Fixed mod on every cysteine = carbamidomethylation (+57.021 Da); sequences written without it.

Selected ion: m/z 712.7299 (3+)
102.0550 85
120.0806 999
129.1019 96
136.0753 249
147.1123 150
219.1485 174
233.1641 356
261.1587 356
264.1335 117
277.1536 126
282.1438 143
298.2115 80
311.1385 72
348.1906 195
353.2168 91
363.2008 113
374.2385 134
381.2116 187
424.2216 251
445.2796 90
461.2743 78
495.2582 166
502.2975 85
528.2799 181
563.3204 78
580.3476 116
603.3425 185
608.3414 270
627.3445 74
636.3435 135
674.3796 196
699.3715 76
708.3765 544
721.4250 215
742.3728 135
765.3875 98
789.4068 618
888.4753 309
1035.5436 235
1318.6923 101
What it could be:
#1 LFYLALPPSVFVDATQNIK - 98%
Formula: C103H158N22O27 | Monoisotopic mass: 2135.1667 Da | Mass error: +0.6 ppm | Backbone bonds with an ion: 13 of 18 | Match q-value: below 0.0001 | Neutral mass: 2135.168 Da
Annotation: [(120.0806, "imm F"), (789.4068, "y7"), (708.3765, "y13^2+"), (233.1641, "a2"), (261.1587, "b2"), (888.4753, "y8"), (608.3414, "b5"), (424.2216, "b3"), (136.0753, "imm Y"), (1035.5436, "y9"), (721.4250, "b6"), (674.3796, "y6"), (348.1906, "internal YLA"), (381.2116, "internal PPSV"), (603.3425, "y5"), (528.2799, "internal PPSVF"), (495.2582, "internal FYLA"), (147.1123, "y1"), (282.1438, "internal PPS"), (374.2385, "y3"), (277.1536, "internal YL"), (264.1335, "internal PPS-18"), (580.3476, "a5"), (1318.6923, "y12"), (129.1019, "y1-18"), (502.2975, "y4"), (298.2115, "internal LAL"), (461.2743, "internal YLAL"), (699.3715, "y13-18^2+"), (627.3445, "internal PPSVFV"), (311.1385, "internal FY")]

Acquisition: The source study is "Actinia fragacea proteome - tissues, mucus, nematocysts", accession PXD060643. Sample origin: Actinia fragacea. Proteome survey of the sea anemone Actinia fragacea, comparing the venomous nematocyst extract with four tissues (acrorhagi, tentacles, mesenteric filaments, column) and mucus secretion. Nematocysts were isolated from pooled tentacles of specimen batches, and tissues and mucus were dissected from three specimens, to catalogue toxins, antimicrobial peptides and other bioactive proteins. Sample conditions: material: nematocysts; extract: SDT buffer protein extract, trypsin digest. Digestion was done with trypsin. Measured on Q Exactive HF.